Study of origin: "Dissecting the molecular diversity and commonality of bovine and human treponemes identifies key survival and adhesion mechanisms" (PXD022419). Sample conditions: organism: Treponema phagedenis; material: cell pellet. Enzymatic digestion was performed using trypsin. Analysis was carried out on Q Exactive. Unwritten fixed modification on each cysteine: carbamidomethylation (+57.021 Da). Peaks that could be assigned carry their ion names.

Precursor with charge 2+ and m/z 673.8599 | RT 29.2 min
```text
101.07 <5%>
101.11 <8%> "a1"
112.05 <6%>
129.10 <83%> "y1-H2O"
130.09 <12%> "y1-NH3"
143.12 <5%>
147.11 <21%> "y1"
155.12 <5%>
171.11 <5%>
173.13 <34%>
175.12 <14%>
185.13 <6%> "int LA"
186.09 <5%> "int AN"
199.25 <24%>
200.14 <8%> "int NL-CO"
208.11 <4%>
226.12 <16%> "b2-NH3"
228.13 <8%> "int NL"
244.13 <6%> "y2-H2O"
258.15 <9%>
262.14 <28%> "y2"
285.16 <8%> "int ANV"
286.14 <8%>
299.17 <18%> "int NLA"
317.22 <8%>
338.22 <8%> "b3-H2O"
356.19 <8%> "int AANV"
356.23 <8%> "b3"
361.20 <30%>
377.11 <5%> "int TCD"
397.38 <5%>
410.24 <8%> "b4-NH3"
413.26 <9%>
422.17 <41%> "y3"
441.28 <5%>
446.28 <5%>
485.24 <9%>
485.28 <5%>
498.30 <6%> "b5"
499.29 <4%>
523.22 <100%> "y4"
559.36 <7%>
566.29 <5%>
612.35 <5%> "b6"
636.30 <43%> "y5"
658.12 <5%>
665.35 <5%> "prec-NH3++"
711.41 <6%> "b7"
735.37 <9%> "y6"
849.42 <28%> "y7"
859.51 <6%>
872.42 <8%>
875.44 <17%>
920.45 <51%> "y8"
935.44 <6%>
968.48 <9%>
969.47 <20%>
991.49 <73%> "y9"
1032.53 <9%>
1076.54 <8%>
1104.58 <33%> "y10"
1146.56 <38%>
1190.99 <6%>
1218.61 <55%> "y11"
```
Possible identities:
* KNLAANVITCDK | 0.99
Modified residues: only the fixed ones
Monoisotopic mass: 1345.7024 Da
Error: +2.1 ppm
Backbone bonds with an ion: 11 of 11
Source protein: Pyruvate:ferredoxin (Flavodoxin) oxidoreductase (nifJ, A0AAE6IUL6)